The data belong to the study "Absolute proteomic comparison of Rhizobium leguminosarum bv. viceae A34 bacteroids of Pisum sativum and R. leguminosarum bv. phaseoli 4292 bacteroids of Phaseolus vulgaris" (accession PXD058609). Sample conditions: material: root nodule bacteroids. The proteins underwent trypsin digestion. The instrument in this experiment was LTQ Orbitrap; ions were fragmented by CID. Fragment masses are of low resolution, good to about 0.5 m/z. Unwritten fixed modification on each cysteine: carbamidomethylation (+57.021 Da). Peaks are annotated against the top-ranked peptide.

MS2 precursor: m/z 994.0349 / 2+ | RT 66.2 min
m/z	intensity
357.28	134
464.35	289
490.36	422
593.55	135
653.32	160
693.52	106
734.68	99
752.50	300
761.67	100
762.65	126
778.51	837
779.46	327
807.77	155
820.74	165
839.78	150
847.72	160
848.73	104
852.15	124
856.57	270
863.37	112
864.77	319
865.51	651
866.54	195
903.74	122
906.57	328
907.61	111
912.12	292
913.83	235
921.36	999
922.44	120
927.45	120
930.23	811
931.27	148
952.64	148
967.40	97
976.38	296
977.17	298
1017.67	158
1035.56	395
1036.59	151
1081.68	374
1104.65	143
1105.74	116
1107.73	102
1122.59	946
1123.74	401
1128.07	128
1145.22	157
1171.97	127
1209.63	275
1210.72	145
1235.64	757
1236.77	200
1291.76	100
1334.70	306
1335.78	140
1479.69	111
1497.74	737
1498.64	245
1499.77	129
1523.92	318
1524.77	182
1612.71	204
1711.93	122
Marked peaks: 921.36 is b16++ or y16-H2O++, 1122.59 is y10, 778.51 is y7, 930.23 is y16++, 1235.64 is y11, 1497.74 is y13, 865.51 is b7, 490.36 is b4, 1123.74 is y10 isotope, 1035.56 is y9, 1081.68 is b9, 906.57 is y8, 779.46 is y7 isotope, 864.77 is b15++, 1523.92 is b13, 1334.70 is y12, 752.50 is b6, 464.35 is y4, 1209.63 is b10, 856.57 is y15++, 1498.64 is y13 isotope, 1612.71 is y14, 1236.77 is y11 isotope, 866.54 is b7 isotope, 1524.77 is b13 isotope, 653.32 is b5, 847.72 is y15-H2O++ or b7-H2O, 1017.67 is y9-H2O, 1036.59 is y9 isotope, 952.64 is b8, 1210.72 is b10 isotope, 1104.65 is y10-H2O, 1335.78 is y12 isotope, 593.55 is y5, 357.28 is b3-H2O, 762.65 is b13++, 1711.93 is y15, 1105.74 is y10-H2O isotope, 907.61 is y8 isotope
Best candidate: KFVDYVLSEKGQEGFLK, probability 99%
Molecular formula: C93H143N21O27 | Explained intensity: 78% | Backbone bonds with an ion: 13 of 16 | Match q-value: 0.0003 | Order taken from the database: G11-Q12, G14-F15, L16-K17